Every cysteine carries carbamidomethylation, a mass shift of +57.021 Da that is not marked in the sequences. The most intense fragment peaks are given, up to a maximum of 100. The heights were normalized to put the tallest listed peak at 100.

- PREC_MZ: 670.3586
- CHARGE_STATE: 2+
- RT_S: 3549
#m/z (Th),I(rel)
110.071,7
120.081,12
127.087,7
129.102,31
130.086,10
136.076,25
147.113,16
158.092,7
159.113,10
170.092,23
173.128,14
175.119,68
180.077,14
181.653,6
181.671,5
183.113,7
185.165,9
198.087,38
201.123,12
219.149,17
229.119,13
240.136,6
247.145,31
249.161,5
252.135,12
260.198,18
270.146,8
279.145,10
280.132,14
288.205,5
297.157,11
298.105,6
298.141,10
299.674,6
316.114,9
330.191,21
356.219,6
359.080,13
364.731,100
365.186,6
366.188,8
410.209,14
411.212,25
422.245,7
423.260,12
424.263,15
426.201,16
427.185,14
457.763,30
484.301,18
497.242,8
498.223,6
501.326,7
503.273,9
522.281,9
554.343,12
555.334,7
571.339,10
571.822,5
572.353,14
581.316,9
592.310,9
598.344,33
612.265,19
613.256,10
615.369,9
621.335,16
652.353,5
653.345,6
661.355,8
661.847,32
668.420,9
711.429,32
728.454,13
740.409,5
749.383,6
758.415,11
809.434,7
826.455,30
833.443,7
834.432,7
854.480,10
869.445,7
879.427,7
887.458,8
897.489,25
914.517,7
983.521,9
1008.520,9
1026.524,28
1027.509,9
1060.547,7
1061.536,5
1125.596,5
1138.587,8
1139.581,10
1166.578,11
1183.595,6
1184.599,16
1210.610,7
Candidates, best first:
  QS(-18.01)VEADINGLRR (85%)
Modifications: dehydration on S2
Formula: C55H94N20O19
Mass error: +1.7 ppm
Cleavages seen: 8 of 11
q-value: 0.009
From protein: Keratin, type I cytoskeletal 10 (KRT10, P13645)
Location: 246-257
Species: Homo sapiens
Measured neutral mass: 1338.703 Da
Stretches of unproven order: Q1-S2, G9-R11
Annotation:
364.731  y6^2
175.119  y1
198.087  b2
598.344  y5-NH3
661.847  precursor-NH3^2
711.429  y6-NH3
826.455  y7-NH3
457.763  y8^2
1026.524  y9-NH3
897.489  y8-NH3
170.092  a2
612.265  b6
484.301  y4-NH3
426.201  b4
280.132  b3-NH3
180.077  b2-H2O
229.119  internal VE
728.454  y6
201.123  internal VE-CO
297.157  b3
279.145  b3-H2O
298.141  internal S(-18.01)VE
615.369  y5
522.281  y9^2
316.114  internal EAD
661.355  precursor-H2O^2
497.242  b5
158.092  y1-NH3
422.245  y7^2
914.517  y8
501.326  y4
298.105  internal EAD-H2O
356.219  y6-NH3^2
1125.596  y10-NH3
571.822  y10^2

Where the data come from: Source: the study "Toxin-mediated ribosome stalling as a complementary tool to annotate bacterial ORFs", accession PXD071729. In terms of species, the sample is from Mycobacterium tuberculosis H37Rv. Proteins were proteolysed with trypsin. Measured on Orbitrap Eclipse.